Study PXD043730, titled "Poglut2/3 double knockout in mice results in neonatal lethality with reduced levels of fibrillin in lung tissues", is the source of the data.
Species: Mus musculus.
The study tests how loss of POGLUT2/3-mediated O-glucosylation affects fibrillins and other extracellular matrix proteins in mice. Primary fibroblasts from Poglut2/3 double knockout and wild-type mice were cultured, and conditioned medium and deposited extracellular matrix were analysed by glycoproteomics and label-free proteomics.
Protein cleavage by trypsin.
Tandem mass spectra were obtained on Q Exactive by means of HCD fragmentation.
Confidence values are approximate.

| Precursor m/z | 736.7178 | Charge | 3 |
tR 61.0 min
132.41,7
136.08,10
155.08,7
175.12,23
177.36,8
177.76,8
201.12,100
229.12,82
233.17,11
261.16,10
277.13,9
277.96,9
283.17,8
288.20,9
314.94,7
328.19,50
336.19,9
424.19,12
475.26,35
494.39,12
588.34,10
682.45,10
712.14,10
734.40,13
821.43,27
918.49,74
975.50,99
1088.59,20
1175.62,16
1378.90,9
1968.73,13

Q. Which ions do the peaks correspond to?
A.
* 175.12 = y(1)
* 288.20 = y(2)
* 734.40 = y(6)
* 821.43 = y(7)
* 918.49 = y(8)
* 975.50 = y(9)
* 1088.59 = y(10)
* 1175.62 = y(11)
* 229.12 = b(2)
* 328.19 = b(3)
* 475.26 = b(4)
* 588.34 = b(5)
* 201.12 = a(2)
* 155.08 = internal GP
* 233.17 = internal FL-CO
* 261.16 = internal FL

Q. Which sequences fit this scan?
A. DIVFLVDGSSSLGPSNFNAIR
Chance of being right: 99%
Other contenders: none in contention